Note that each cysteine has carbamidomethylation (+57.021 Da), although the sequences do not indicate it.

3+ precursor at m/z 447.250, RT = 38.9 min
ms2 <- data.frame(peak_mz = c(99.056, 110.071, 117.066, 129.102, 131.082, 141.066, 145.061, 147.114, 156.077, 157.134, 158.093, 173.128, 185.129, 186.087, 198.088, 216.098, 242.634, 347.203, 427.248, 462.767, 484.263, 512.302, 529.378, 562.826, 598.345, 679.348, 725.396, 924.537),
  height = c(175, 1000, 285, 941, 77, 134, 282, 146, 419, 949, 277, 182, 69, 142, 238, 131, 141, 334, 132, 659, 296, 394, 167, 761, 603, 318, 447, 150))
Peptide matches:
  GSATVAKAEAHGLK (99%)
Chemical formula: C57H98N18O19
Calculated mass: 1338.7256 Da
Share of listed intensity explained: 61%
Backbone bonds with an ion: 7 of 13
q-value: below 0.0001
Organism: Pseudomonas putida
Precursor neutral mass: 1338.728 Da
Peak identities:
110.071,H immonium
129.102,y1-H2O
562.826,y11²⁺
462.767,y9²⁺
598.345,y12²⁺
725.396,y7
512.302,y10²⁺
117.066,a2
145.061,b2
198.088,b3-H2O
147.114,y1
427.248,y8²⁺
216.098,b3

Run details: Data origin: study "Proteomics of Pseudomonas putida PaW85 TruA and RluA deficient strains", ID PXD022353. The analysed material came from Pseudomonas putida KT2440. Sample details: strain: PaW85 (KT2440 isogenic); material: whole cells; genotype: truA deletion; medium: M9 glucose + casamino acids; time: mid-log phase. The enzyme used for digestion was trypsin. Which instrument? LTQ Orbitrap XL.